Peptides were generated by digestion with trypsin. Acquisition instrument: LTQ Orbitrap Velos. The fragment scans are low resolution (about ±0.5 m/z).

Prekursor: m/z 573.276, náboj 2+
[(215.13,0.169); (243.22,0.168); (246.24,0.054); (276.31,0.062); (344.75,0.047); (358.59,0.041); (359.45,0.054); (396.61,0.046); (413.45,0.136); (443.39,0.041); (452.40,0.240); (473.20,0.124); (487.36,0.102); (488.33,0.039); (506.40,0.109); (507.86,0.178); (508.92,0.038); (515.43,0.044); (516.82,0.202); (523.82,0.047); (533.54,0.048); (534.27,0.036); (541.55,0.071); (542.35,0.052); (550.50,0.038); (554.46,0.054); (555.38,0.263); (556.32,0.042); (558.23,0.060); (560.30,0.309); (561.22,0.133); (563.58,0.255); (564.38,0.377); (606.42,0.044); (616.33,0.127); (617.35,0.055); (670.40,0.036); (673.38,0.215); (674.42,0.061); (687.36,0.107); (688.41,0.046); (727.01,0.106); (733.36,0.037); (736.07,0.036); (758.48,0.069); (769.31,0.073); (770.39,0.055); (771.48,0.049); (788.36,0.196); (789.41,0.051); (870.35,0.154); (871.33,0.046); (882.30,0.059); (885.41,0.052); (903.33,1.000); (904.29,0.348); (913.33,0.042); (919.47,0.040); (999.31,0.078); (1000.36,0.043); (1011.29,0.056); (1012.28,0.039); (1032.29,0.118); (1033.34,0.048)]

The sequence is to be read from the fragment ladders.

The precursor, m/z 573.276 with charge state 2+, has neutral mass 1144.537 Da.

y ladder, read from the C-terminal end, beginning with water plus a proton (19.018):
y2 276.31: +257.29 = tentatively A + W, or E + K/Q, or R + T, order unknown
y3 413.45: +137.14 = H
y4 560.30: +146.85 = F
y5 673.38: +113.08 = L/I
y6 788.36: +114.98 = D
y7 903.33: +114.97 = D
y8 1032.29: +128.96 = E
Mass difference, last y ion to MH+: 113.25 = L/I

b-ion series, N-terminus onward, starting at 1.007 (a proton):
b2 243.22: +242.21 = tentatively E + L/I, or K/Q + N, order unknown
b4 473.20: +229.98 = tentatively D + D, or E + T, or M + V, order unknown
b6 733.36: +260.16 = tentatively E + M, or F + L/I, or L/I + M(+15.99), or P + Y, order unknown
b7 870.35: +136.99 = H
b8 999.31: +128.96 = E
(MH+ - H2O) less the final b ion: 128.22 = K/Q

We match the spectrum to LEDDLFHEK, calculated mass 1144.540 Da. Caveat: nothing in these steps tells L from I or K from Q.

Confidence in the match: almost certain, 99%
Peaks accounted for: [(903.33, "y7"), (564.38, "p-H2O++"), (904.29, "y7 M+1"), (560.30, "y4"), (452.40, "y7++"), (673.38, "y5"), (516.82, "y8++"), (788.36, "y6"), (507.86, "y8-H2O++"), (215.13, "a2"), (243.22, "b2"), (870.35, "b7"), (413.45, "y3"), (561.22, "y4 M+1"), (473.20, "b4"), (1032.29, "y8"), (999.31, "b8"), (276.31, "y2"), (674.42, "y5 M+1"), (558.23, "a5"), (885.41, "y7-H2O"), (789.41, "y6 M+1"), (1033.34, "y8 M+1"), (871.33, "b7 M+1"), (1000.36, "b8 M+1"), (733.36, "b6")]